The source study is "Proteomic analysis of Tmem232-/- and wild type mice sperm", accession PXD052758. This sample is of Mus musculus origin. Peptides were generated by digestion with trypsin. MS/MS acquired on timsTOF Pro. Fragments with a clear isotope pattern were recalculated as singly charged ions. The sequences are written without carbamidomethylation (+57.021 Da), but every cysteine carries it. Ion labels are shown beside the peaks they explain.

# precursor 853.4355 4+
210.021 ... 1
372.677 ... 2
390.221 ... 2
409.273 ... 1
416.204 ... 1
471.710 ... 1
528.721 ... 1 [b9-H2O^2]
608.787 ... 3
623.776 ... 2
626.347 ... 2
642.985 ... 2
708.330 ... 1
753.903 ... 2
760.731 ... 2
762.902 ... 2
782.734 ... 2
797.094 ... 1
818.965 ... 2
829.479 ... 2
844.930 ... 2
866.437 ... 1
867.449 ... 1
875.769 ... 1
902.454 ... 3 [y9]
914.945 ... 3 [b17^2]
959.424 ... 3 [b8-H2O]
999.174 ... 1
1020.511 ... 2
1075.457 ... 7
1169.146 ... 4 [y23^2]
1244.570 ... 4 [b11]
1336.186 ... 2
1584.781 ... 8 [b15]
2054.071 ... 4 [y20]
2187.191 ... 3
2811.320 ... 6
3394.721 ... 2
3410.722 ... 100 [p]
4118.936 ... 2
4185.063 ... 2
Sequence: M[+15.9949]TVYLHSEN[-17.0265]GILGLGPFPLKNEVDADVINAGK
Confidence in the match: 0.40
Not ruled out: n/a
Precursor neutral mass: 3409.713 Da